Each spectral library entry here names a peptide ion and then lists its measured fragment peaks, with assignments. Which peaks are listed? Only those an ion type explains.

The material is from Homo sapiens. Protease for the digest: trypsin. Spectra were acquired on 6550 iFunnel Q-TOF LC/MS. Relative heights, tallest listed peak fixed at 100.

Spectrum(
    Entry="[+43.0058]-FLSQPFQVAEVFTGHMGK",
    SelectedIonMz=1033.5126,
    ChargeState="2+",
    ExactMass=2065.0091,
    mz=[276.170, 529.254, 938.470, 191.082, 304.165, 882.432, 391.193, 872.920, 876.440, 774.387, 881.929, 1303.627, 1076.515, 501.239, 373.184, 630.304, 204.132, 101.070, 1005.475, 335.170, 1024.986, 543.291, 104.051],
    intensity=[100, 92, 84, 61, 55, 51, 50, 43, 40, 40, 38, 37, 36, 35, 35, 34, 32, 32, 26, 24, 21, 20, 19],
    ion=["a2", "y5", "y17^2", "b1", "b2", "y16^2+i", "b3", "y16-H2O^2", "y8", "y14^2", "y16^2", "y12", "y10", "b4-H2O", "b3-H2O", "y6", "y2", "imm. Q", "y9", "y3", "prec-NH3^2", "int. PFQVA", "imm. M"]
)
Probability correct: 90%